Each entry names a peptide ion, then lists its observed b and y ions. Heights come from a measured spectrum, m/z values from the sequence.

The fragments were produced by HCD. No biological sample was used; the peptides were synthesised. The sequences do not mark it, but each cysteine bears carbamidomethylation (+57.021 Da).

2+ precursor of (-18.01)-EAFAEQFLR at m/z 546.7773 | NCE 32
175.119 450 y_1+
183.076 50 b_2+
282.169 40 y_4++
288.203 250 y_2+
330.145 699 b_3+
401.182 260 b_4+
435.271 440 y_3+
530.225 70 b_5+
563.330 889 y_4+
692.373 999 y_5+
763.410 629 y_6+
805.352 60 b_7+
910.478 60 y_7+

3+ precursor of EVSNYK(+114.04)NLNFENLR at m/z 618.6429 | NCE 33
175.119 150 y_1+
229.118 140 b_2+
288.203 60 y_2+
402.246 300 y_3+
453.246 30 y_7++
531.289 500 y_4+
593.257 30 b_5+
631.336 70 y_9++
678.357 879 y_5+
712.868 70 y_10++
792.400 999 y_6+
813.405 40 y_12++
835.394 20 b_6+
905.484 290 y_7+
1019.527 460 y_8+
1261.665 100 y_9+

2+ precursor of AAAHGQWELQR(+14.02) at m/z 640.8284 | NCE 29
143.081 40 b_2+
189.135 110 y_1+
214.119 30 b_3+
317.193 40 y_2+
351.178 290 b_4+
408.199 50 b_5+
430.277 40 y_3+
534.273 909 y_8++
536.258 50 b_6+
559.320 90 y_4+
569.791 380 y_9++
605.310 140 y_10++
722.337 40 b_7+
745.399 220 y_5+
851.379 90 b_8+
873.458 150 y_6+
930.479 999 y_7+
964.464 30 b_9+
1067.538 120 y_8+
1092.522 40 b_10+
1138.575 50 y_9+

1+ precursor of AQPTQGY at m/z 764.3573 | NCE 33
182.081 333 y_1+
200.103 166 b_2+
239.103 83 y_2+
367.161 999 y_3+
398.203 166 b_4+
526.262 83 b_5+
565.262 166 y_5+
583.283 166 b_6+

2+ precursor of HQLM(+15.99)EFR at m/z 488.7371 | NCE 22
175.119 90 y_1+
266.125 729 b_2+
322.187 679 y_2+
379.209 110 b_3+
420.208 180 y_6++
451.230 20 y_3+
526.244 30 b_4+
598.265 130 y_4+
655.287 450 b_5+
711.349 999 y_5+
802.355 70 b_6+
839.408 779 y_6+

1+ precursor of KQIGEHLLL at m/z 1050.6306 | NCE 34
257.161 40 b_2+
370.245 80 b_3+
427.266 30 b_4+
495.329 350 y_4+
556.309 210 b_5+
624.372 100 y_5+
681.393 160 y_6+
693.368 659 b_6+
794.477 160 y_7+
806.452 999 b_7+
919.536 619 b_8+
922.536 30 y_8+

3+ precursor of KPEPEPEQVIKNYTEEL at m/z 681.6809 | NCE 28
132.102 942 y_1+
226.155 170 b_2+
261.145 272 y_2+
355.198 159 b_3+
404.198 125 b_7++
468.227 227 b_8++
517.761 272 b_9++
581.293 465 b_5+
695.372 91 b_12++
776.904 250 b_13++
807.388 272 b_7+
827.428 352 b_14++
891.949 999 b_15++
896.436 170 y_7+
935.447 397 b_8+
956.470 885 b_16++
1009.520 204 y_8+
1034.515 443 b_9+
1108.589 79 y_9+
1147.599 454 b_10+

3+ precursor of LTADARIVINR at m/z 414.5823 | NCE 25
175.119 20 y_1+
215.139 80 b_2+
402.246 10 y_3+
421.272 430 y_7++
478.785 100 y_8++
514.304 809 y_9++
564.828 999 y_10++

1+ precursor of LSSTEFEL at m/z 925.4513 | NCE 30
132.102 123 y_1+
201.123 999 b_2+
261.145 246 y_2+
389.203 274 b_4+
408.213 575 y_3+
518.246 862 b_5+
665.314 329 b_6+
794.357 315 b_7+

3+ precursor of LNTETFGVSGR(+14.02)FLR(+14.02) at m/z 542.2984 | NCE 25
228.134 180 b_2+
329.182 40 b_3+
382.232 20 y_6++
431.767 20 y_7++
460.277 120 y_8++
533.811 170 y_9++
584.335 460 y_10++
648.857 290 y_11++
699.380 999 y_12++
756.402 340 y_13++

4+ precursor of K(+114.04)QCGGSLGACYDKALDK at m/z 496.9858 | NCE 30
147.113 140 y_1+
262.140 110 y_2+
366.658 20 b_6++
371.204 40 b_2+
375.224 30 y_3+
426.727 20 y_7++
446.261 50 y_4+
506.742 240 y_8++
531.234 30 b_3+
542.261 150 y_9++
570.771 999 y_10++
574.356 60 y_5+
588.256 30 b_4+
627.313 220 y_11++
645.277 70 b_5+
670.829 100 y_12++
689.383 80 y_6+
699.340 60 y_13++
727.851 80 y_14++
732.309 180 b_6+
807.866 30 y_15++
852.446 130 y_7+
1012.477 80 y_8+
1140.535 80 y_10+

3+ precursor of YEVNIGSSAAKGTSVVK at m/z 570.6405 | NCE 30
147.113 210 y_1+
173.128 50 y_3++
246.181 140 y_2+
293.113 999 b_2+
345.250 30 y_3+
392.182 250 b_3+
432.282 70 y_4+
474.280 20 y_10++
517.796 10 y_11++
533.329 40 y_5+
546.306 80 y_12++
590.351 549 y_6+
602.848 80 y_13++
659.870 370 y_14++
709.404 240 y_15++
773.925 60 y_16++

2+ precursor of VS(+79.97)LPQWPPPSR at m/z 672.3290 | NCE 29
175.119 20 y_1+
359.204 20 y_3+
370.198 20 y_6++
434.227 10 y_7++
456.257 120 y_4+
482.754 370 y_8++
539.296 10 y_9++
553.309 999 y_5+
739.389 230 y_6+
867.447 50 y_7+
964.500 220 y_8+

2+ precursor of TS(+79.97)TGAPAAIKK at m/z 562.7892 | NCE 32
147.113 110 y_1+
269.053 50 b_2+
275.208 200 y_2+
314.213 70 y_6++
378.242 20 y_8++
388.292 60 y_3+
428.766 30 y_9++
459.329 60 y_4+
530.366 40 y_5+
627.419 999 y_6+
698.456 100 y_7+
755.477 420 y_8+
856.525 80 y_9+